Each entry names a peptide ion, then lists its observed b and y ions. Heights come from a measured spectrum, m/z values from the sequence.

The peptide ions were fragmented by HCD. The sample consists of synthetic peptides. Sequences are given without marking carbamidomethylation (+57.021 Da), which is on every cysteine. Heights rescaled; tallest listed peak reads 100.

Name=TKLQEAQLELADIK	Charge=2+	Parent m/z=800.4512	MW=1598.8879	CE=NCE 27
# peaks
	(147.113,31) [y1]
	(230.150,91) [b2]
	(260.197,100) [y2]
	(343.234,52) [b3]
	(375.224,24) [y3]
	(446.261,27) [y4]
	(471.293,20) [b4]
	(521.282,4) [b9^2+]
	(559.345,28) [y5]
	(577.824,5) [b10^2+]
	(600.335,26) [b5]
	(613.343,4) [b11^2+]
	(629.338,4) [y11^2+]
	(670.856,21) [b12^2+]
	(671.372,28) [b6]
	(685.880,12) [y12^2+]
	(688.388,30) [y6]
	(727.398,5) [b13^2+]
	(749.927,28) [y13^2+]
	(799.431,16) [b7]
	(801.472,32) [y7]
	(912.515,26) [b8]
	(929.530,30) [y8]
	(1000.567,65) [y9]
	(1041.557,22) [b9]
	(1129.610,71) [y10]
	(1154.642,13) [b10]
	(1225.679,15) [b11]
	(1257.668,65) [y11]
	(1340.706,71) [b12]
	(1370.753,93) [y12]
	(1453.790,14) [b13]

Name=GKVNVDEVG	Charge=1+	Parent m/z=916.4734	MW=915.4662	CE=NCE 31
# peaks
	(175.108,7) [y2]
	(186.124,91) [b2]
	(285.192,56) [b3]
	(399.235,61) [b4]
	(419.177,4) [y4]
	(498.303,100) [b5]
	(613.330,59) [b6]
	(742.373,70) [b7]
	(841.441,58) [b8]

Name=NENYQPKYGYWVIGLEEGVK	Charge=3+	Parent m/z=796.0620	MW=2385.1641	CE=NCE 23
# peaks
	(147.113,22) [y1]
	(244.093,11) [b2]
	(472.277,7) [y9^2+]
	(649.258,23) [b5]
	(674.372,10) [y6]
	(675.359,9) [y12^2+]
	(722.320,45) [b11^2+]
	(731.393,100) [y7]
	(771.854,70) [b12^2+]
	(828.396,21) [b13^2+]
	(844.477,87) [y8]
	(856.907,12) [b14^2+]
	(869.464,32) [y15^2+]
	(943.546,26) [y9]
	(1072.047,36) [y18^2+]
	(1120.537,8) [b19^2+]

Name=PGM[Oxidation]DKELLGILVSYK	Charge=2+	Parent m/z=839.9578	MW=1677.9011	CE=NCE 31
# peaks
	(147.113,32) [y1]
	(155.081,9) [b2]
	(302.117,18) [b3]
	(310.176,41) [y2]
	(397.208,100) [y3]
	(417.144,35) [b4]
	(479.239,6) [b9^2+]
	(496.277,37) [y4]
	(535.781,20) [b10^2+]
	(545.239,15) [b5]
	(609.361,34) [y5]
	(631.890,5) [y11^2+]
	(674.281,8) [b6]
	(685.373,4) [b13^2+]
	(689.403,11) [y12^2+]
	(722.445,6) [y6]
	(762.921,12) [y13^2+]
	(779.466,46) [y7]
	(787.365,14) [b7]
	(791.431,22) [y14^2+]
	(892.550,33) [y8]
	(900.450,23) [b8]
	(957.471,12) [b9]
	(1005.634,29) [y9]
	(1070.555,24) [b10]
	(1134.677,32) [y10]
	(1183.639,12) [b11]
	(1262.772,17) [y11]
	(1282.708,14) [b12]
	(1369.740,6) [b13]
	(1377.799,8) [y12]

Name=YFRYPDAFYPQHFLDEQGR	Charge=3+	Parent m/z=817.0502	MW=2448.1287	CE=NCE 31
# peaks
	(175.119,17) [y1]
	(232.140,5) [y2]
	(245.124,5) [y4^2+]
	(360.199,13) [y3]
	(364.182,4) [b5^2+]
	(457.214,8) [b7^2+]
	(467.240,9) [b3]
	(489.242,41) [y4]
	(501.244,59) [y8^2+]
	(530.748,7) [b8^2+]
	(604.269,21) [y5]
	(612.280,5) [b9^2+]
	(613.799,66) [y10^2+]
	(630.303,7) [b4]
	(695.331,14) [y11^2+]
	(717.353,66) [y6]
	(768.865,5) [y12^2+]
	(793.365,15) [b12^2+]
	(804.384,8) [y13^2+]
	(842.383,35) [b6]
	(864.421,100) [y7]
	(866.899,6) [b13^2+]
	(910.424,7) [y15^2+]
	(913.420,37) [b7]
	(923.441,9) [b14^2+]
	(980.954,8) [b15^2+]
	(1001.480,70) [y8]
	(1045.476,7) [b16^2+]
	(1060.489,66) [b8]
	(1129.538,19) [y9]
	(1223.552,76) [b9]
	(1226.591,67) [y10]
	(1448.663,28) [b11]

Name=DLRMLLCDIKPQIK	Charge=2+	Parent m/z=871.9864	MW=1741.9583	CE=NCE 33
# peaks
	(147.113,5) [y1]
	(260.197,11) [y2]
	(385.219,6) [b3]
	(388.255,4) [y3]
	(485.308,99) [y4]
	(613.403,9) [y5]
	(678.362,8) [b11^2+]
	(726.487,15) [y6]
	(798.934,9) [b13^2+]
	(814.473,48) [y13^2+]
	(902.459,15) [b7]
	(1001.545,6) [y8]
	(1017.486,71) [b8]
	(1130.570,27) [b9]
	(1258.665,100) [b10]
	(1483.776,3) [b12]

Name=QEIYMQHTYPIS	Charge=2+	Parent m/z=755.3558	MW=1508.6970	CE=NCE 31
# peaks
	(110.071,16) [imm(H)]
	(219.134,18) [y2]
	(258.108,81) [b2]
	(316.187,100) [y3]
	(371.193,30) [b3]
	(479.250,18) [y4]
	(516.234,13) [b8^2+]
	(665.296,9) [b5]
	(717.357,18) [y6]
	(930.414,8) [b7]
	(976.456,9) [y8]
	(1031.462,13) [b8]
	(1139.519,18) [y9]
	(1194.525,10) [b9]
	(1252.603,19) [y10]